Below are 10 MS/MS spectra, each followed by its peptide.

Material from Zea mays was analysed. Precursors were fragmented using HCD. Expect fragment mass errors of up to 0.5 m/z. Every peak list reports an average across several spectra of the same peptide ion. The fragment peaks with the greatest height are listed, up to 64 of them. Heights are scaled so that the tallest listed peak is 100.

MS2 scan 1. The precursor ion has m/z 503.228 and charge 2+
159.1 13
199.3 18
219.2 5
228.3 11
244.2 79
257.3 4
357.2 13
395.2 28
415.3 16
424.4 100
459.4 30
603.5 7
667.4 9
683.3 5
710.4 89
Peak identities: b2 159.1; b4 395.2; y7-H2O++ 415.3; y7++ 424.4; y6 710.4
Proposed peptides:
  ASHVMDMSK (0.90)
Molecular formula: C40H68N12O14S2
Cleavages seen: 3 of 8

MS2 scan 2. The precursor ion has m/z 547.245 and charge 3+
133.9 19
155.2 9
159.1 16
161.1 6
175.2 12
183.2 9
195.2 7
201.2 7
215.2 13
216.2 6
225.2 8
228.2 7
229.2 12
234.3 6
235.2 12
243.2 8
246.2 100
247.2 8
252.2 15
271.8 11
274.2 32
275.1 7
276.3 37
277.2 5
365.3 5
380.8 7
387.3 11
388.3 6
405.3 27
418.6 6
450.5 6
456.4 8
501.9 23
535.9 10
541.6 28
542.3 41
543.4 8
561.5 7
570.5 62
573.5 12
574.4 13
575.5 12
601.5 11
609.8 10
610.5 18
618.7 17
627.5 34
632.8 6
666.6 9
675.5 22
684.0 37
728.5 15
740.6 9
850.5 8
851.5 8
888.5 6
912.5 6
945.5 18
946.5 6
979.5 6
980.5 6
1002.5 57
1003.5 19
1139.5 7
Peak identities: immonium W 159.1; y1 175.2; a2 246.2; y4++ 271.8; b2 274.2; y2 276.3; b3 387.3; y3 405.3; y10+++ 418.6; y8++ 501.9; p-H2O+++ 541.6; y4 542.3; y4 isotope 543.4; y9++ 570.5; y10++ 627.5; y11++ 684.0; y5 728.5; y12++ 740.6; y6 888.5; b8 912.5; y7 945.5; y7 isotope 946.5; y8 1002.5; y8 isotope 1003.5; y9 1139.5
Proposed peptides:
  C[Carbamidomethyl]LINHGGC[Carbamidomethyl]WHETR (0.99)
Molecular formula: C68H102N24O20S2
Cleavages seen: 12 of 12

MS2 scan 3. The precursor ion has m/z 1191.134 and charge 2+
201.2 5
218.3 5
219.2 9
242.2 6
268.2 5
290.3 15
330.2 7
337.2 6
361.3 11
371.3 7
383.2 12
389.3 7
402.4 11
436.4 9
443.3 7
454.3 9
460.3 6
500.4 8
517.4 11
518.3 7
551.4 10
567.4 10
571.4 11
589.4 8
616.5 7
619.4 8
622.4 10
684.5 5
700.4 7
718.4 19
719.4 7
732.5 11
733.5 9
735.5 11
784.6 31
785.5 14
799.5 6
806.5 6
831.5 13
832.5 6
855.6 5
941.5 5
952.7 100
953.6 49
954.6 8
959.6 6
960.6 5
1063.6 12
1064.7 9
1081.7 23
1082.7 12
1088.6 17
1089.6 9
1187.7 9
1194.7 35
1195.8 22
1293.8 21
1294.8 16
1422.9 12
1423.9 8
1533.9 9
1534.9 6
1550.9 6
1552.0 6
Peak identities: b2-H2O 201.2; y2 218.3; b2 219.2; b3 290.3; a4 361.3; b4-H2O 371.3; b4 389.3; y4 402.4; b5-NH3 443.3; b5 460.3; y5-NH3 500.4; y5 517.4; b6-H2O 571.4; b6 589.4; y6 616.5; b7-H2O 700.4; b7 718.4; b7 isotope 719.4; y8 784.6; y8 isotope 785.5; b8 831.5; y9 855.6; b9-H2O 941.5; y10 952.7; y10 isotope 953.6; b9 959.6; y11-H2O 1063.6; y11 1081.7; y11 isotope 1082.7; b10 1088.6; b10 isotope 1089.6; b11 1187.7; y12 1194.7; y12 isotope 1195.8; y13 1293.8; y13 isotope 1294.8; y14 1422.9; y14 isotope 1423.9; y15-NH3 1533.9; y15-NH3 isotope 1534.9; y15 1550.9; y15 isotope 1552.0
Proposed peptides:
  FAAVAEEIQEVLEPAPAVDAIAK (0.99)
Molecular formula: C108H173N25O35
Cleavages seen: 18 of 22

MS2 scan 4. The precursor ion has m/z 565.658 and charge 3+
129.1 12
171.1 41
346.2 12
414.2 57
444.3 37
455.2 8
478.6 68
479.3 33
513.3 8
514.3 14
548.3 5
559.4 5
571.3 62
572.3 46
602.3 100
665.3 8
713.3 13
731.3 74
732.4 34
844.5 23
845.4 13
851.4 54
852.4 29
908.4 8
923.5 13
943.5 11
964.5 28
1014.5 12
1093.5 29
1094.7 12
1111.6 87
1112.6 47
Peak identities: b2 171.1; y4 444.3; y5-H2O 513.3; y5-NH3 514.3; y11-NH3++ 548.3; y6 602.3; y7-H2O 713.3; y7 731.3; y7 isotope 732.4; y8 844.5; y8 isotope 845.4; b8 851.4; b8 isotope 852.4; y9 943.5; b9 964.5; y10 1014.5; b10 1093.5; b10 isotope 1094.7; y11 1111.6; y11 isotope 1112.6
Proposed peptides:
  AVYLHPAVLEASVVAR (0.99)
Molecular formula: C78H127N21O21
Cleavages seen: 8 of 15

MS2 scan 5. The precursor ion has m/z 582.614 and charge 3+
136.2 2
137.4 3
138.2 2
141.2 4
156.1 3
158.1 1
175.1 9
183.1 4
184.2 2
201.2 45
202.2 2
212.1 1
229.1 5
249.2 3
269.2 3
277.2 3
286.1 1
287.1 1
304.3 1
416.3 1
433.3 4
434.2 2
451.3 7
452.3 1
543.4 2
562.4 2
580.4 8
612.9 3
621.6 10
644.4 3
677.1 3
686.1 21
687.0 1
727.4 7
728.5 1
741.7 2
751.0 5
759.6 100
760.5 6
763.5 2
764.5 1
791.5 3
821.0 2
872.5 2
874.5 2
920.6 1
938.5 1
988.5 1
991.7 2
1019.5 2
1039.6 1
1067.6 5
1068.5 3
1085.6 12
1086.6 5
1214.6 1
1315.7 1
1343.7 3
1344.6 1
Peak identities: y1 175.1; a2 201.2; b2 229.1; y3-H2O 433.3; y3 451.3; y3 isotope 452.3; y4 580.4; y9++ 621.6; b5-NH3 644.4; y10++ 686.1; y5 727.4; y5 isotope 728.5; y11++ 759.6; b7 872.5; y6 874.5; y7 988.5; b8 1019.5; y8-H2O 1067.6; y8 1085.6; y8 isotope 1086.6
Proposed peptides:
  DLFERPNFFEFER (0.99)
Molecular formula: C82H112N20O23
Cleavages seen: 10 of 12

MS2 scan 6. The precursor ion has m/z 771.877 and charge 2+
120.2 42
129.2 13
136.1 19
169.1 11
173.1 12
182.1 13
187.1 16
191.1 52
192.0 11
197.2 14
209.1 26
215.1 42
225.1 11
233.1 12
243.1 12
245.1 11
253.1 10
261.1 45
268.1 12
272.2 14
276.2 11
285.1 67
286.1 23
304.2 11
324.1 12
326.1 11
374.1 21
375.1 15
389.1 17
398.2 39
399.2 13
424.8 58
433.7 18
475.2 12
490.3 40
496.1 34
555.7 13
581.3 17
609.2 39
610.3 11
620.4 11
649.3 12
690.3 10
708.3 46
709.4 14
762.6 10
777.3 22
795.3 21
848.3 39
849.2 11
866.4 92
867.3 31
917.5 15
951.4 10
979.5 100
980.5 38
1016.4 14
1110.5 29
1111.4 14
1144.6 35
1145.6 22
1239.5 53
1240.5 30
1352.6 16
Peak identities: y2-H2O 173.1; y2 191.1; b2 209.1; y3 304.2; b3 324.1; b8++ 398.2; b9++ 433.7; b10++ 490.3; b5 496.1; b11++ 555.7; a6 581.3; b6 609.2; b6 isotope 610.3; b12++ 620.4; b7-H2O 690.3; b7 708.3; b7 isotope 709.4; b8-H2O 777.3; b8 795.3; b9-H2O 848.3; b9-H2O isotope 849.2; b9 866.4; b9 isotope 867.3; a10 951.4; b10 979.5; b10 isotope 980.5; b11 1110.5; b11 isotope 1111.4; b12 1239.5; b12 isotope 1240.5; b13 1352.6
Proposed peptides:
  AHDGDIVSAIMELTA (0.99)
Molecular formula: C65H107N17O24S
Cleavages seen: 11 of 14

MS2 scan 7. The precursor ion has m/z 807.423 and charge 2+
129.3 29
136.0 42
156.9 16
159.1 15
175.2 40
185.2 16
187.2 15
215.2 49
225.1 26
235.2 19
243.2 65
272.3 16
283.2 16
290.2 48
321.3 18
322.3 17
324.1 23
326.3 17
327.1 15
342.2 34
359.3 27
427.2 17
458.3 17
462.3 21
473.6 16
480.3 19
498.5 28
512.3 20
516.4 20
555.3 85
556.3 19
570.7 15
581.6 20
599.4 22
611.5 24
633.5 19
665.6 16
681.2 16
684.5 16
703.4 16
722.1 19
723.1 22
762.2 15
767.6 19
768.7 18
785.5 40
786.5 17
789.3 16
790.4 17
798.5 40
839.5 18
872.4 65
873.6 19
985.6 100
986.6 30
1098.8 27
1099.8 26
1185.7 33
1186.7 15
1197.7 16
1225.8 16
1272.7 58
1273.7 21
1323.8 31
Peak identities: a2 215.2; b2 243.2; y3 321.3; b3 342.2; y4 458.3; b5 516.4; y5 555.3; y5 isotope 556.3; y6 684.5; y7 785.5; y7 isotope 786.5; p-H2O++ 798.5; y8 872.4; y8 isotope 873.6; y9 985.6; y9 isotope 986.6; y10 1098.8; y11 1185.7; y11 isotope 1186.7; y12 1272.7; y12 isotope 1273.7
Proposed peptides:
  ELVSSIISTEPHSSK (0.99)
Molecular formula: C69H116N18O26
Cleavages seen: 11 of 14

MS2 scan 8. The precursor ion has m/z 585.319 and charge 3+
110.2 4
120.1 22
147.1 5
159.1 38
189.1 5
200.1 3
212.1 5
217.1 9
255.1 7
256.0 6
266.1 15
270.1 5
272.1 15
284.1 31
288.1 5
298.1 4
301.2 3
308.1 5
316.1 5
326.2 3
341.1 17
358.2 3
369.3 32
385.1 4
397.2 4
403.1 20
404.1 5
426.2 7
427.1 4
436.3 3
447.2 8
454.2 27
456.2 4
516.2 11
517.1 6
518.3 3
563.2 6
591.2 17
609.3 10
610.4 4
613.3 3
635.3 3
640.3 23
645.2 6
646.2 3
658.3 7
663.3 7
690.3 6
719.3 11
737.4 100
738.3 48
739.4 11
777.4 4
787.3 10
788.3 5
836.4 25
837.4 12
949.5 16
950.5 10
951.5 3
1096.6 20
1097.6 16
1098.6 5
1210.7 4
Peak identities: immonium F 120.1; y1 147.1; immonium W 159.1; b3-H2O 212.1; y2-H2O 266.1; y2 284.1; b4-H2O 341.1; y6++ 369.3; y3 397.2; b7++ 403.1; y4-H2O 436.3; y4 454.2; y5 640.3; b6 658.3; y6-H2O 719.3; y6 737.4; y6 isotope 738.3; b7-H2O 787.3; b7-H2O isotope 788.3; y7 836.4; y7 isotope 837.4; y8 949.5; y8 isotope 950.5; y9 1096.6; y9 isotope 1097.6
Proposed peptides:
  AASEWLFIVPWGLHK (0.99)
Molecular formula: C87H124N20O19
Cleavages seen: 9 of 14

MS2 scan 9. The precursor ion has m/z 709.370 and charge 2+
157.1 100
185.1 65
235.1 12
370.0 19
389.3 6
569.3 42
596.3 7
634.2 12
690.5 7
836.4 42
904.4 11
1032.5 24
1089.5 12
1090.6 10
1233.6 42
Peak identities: a2 157.1; b2 185.1; y8 836.4; y10 1032.5; y11 1089.5; y11 isotope 1090.6; y13 1233.6
Proposed peptides:
  AISGGPVYVSDAPGK (0.90)
Molecular formula: C63H100N16O21
Cleavages seen: 4 of 14

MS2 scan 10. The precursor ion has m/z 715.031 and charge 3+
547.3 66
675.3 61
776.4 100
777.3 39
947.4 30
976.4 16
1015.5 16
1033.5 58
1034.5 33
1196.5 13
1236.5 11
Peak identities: y5 547.3; y6 675.3; y7 776.4; y7 isotope 777.3; b8 947.4; y9 976.4; y10-H2O 1015.5; y10 1033.5; y10 isotope 1034.5; y11 1196.5; b11-H2O 1236.5
Proposed peptides:
  DKVQQANYYGSLTQASTIR (0.90)
Molecular formula: C92H147N27O32
Cleavages seen: 6 of 18